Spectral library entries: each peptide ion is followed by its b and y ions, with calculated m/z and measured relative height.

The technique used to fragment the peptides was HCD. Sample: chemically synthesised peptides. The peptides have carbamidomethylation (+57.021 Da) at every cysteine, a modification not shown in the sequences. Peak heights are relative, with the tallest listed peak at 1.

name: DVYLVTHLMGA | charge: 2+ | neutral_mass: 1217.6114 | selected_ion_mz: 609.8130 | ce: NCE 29
Peak m/z	RA	label
147.076	0.83	y2
215.103	0.95	b2
278.117	0.12	y3
378.166	0.92	b3
414.716	0.09	b7(2+)
491.250	0.38	b4
502.765	0.16	y9(2+)
528.260	0.24	y5
590.318	0.09	b5
629.308	0.52	y6
691.366	0.05	b6
728.376	1.00	y7
828.425	0.30	b7
841.460	0.58	y8
941.509	0.59	b8
1004.523	0.71	y9
1072.550	0.34	b9
1129.571	0.09	b10

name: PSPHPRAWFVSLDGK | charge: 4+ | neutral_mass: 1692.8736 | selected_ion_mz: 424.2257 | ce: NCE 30
Peak m/z	RA	label
147.113	0.12	y1
185.092	0.15	b2
204.134	0.70	y2
210.106	0.07	b4(2+)
216.626	0.01	y4(2+)
260.142	0.02	y5(2+)
310.496	0.06	b8(3+)
319.161	0.67	y3
372.201	0.04	b7(2+)
419.204	0.08	b4
421.552	0.01	b11(3+)
432.245	0.25	y4
465.241	0.31	b8(2+)
471.586	0.01	y12(3+)
476.250	0.06	y8(2+)
519.277	1.00	y5
538.775	0.48	b9(2+)
588.309	0.08	b10(2+)
618.346	0.13	y6
638.346	0.07	y11(2+)
743.395	0.01	b7
929.474	0.12	b8
1076.542	0.04	b9

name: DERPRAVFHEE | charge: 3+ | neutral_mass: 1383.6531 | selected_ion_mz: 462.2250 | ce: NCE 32
Peak m/z	RA	label
148.060	0.12	y1
245.077	0.02	b2
277.103	0.03	y2
327.670	0.04	b5(2+)
363.188	0.02	b6(2+)
401.178	0.04	b3
412.722	0.07	b7(2+)
414.162	0.04	y3
486.257	0.75	b8(2+)
492.749	0.08	y8(2+)
554.786	1.00	b9(2+)
561.230	0.02	y4
570.799	0.04	y9(2+)
619.307	0.08	b10(2+)
731.336	0.02	y6
824.437	0.01	b7
971.506	0.05	b8